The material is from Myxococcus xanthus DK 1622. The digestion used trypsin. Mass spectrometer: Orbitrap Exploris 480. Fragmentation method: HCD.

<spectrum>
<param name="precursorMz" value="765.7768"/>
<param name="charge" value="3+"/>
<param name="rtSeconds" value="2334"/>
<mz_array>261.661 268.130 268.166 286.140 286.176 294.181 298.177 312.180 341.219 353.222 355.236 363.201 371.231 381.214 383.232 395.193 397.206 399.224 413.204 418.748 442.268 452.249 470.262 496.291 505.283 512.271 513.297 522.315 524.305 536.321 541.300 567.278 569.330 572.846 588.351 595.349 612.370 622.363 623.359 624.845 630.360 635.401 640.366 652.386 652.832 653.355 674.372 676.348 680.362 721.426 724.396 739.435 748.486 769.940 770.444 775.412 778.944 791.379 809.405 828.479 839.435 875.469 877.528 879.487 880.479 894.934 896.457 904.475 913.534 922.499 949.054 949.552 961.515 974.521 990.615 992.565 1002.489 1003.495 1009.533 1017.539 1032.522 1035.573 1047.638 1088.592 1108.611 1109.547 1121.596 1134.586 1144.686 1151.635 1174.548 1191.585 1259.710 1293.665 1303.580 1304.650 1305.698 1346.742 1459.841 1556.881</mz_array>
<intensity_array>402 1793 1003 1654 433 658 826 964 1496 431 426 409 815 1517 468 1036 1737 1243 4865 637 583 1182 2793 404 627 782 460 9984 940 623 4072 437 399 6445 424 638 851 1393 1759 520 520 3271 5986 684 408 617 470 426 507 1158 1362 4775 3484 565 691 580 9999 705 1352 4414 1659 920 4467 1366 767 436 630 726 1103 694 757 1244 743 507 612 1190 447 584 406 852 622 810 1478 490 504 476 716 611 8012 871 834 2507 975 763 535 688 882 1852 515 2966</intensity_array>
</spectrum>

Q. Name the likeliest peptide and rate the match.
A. {"SPTLAAVVPLSDPGLELLPIHR": 0.98}

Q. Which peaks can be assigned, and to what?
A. 778.944: y14^2, 522.315: y4, 1144.686: y10, 572.846: y10^2, 640.366: b7, 413.204: internal-PLSD, 739.435: b8, 877.528: y7, 828.479: y15^2, 541.300: b6, 748.486: y6, 635.401: y5, 1556.881: y14, 470.262: b5, 1346.742: y12, 268.130: b3-H2O, 397.206: internal-PGLE, 286.140: b3, 381.214: b4-H2O, 341.219: internal-AAVV, 1047.638: y9, 622.363: b7-H2O, 949.552: y18^2 isotope, 399.224: b4, 452.249: b5-H2O, 721.426: b8-H2O, 913.534: y17^2, 268.166: internal-PGL, 1259.710: y11, 312.180: y2, 1305.698: b14, 1151.635: b12, 612.370: a7, 298.177: internal-PLS, 371.231: a4, 949.054: y18^2, 770.444: y14-H2O^2 isotope, 505.283: y4-NH3, 990.615: y8, 442.268: a5, 769.940: y14-H2O^2, 630.360: y11^2, 1459.841: y13, 383.232: internal-PTLA, 567.278: internal-PLSDPG, 286.176: internal-TLA, 355.236: internal-LAAV, 261.661: y4^2
Probable co-eluting peptide: AILAHPEFIEGDYDTSFLTR/3 at m/z 765.71, with 536.321: y4, 724.396: y6, 1002.489: y8, 1121.596: b10, 1303.580: y11